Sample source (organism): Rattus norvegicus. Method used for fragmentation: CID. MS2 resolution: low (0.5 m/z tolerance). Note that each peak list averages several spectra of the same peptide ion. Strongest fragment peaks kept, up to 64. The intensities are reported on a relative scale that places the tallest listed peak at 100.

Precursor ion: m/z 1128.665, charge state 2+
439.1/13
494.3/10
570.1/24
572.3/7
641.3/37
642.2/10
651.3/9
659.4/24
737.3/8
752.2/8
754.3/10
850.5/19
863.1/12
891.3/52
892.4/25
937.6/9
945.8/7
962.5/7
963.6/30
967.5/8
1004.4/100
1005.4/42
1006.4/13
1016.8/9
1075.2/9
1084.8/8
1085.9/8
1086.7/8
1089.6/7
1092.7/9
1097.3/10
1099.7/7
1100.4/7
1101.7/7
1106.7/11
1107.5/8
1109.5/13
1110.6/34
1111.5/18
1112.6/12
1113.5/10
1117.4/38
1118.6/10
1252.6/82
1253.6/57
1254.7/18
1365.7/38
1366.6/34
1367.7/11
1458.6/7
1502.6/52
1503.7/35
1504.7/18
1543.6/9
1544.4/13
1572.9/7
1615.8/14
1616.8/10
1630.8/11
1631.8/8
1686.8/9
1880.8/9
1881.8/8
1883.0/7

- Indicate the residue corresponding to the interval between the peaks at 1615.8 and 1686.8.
  The observed gap, 71.0, agrees with the residue mass of alanine (A), 71.0.

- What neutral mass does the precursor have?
  Computed: 2255.315 Da. Method: (m/z − 1.00728) × 2.

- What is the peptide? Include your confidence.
  E[Glu->pyro-Glu]LTLMALHIIPLMLLTINPK [99%]

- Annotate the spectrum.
  b4 at 439.1, b5 at 570.1, y5 at 572.3, b6 at 641.3, b6 13C at 642.2, b7-NH3 at 737.3, b7 at 754.3, b8 at 891.3, b8 13C at 892.4, b9 at 1004.4, b9 13C at 1005.4, a10 at 1089.6, b10-NH3 at 1100.4, b10 at 1117.4, b10 13C at 1118.6, y11 at 1252.6, y11 13C at 1253.6, y12 at 1365.7, y12 13C at 1366.6, b13 at 1458.6, y13 at 1502.6, y13 13C at 1503.7, y14 at 1615.8, y14 13C at 1616.8, y15 at 1686.8

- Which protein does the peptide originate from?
  NADH-ubiquinone oxidoreductase chain 4 (Mt-nd4, P05508), residues 433 to 452.

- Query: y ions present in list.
  y5, y11, y12, y13, y14 and y15.

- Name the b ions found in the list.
  b4, b5, b6, b7, b8, b9, b10 and b13.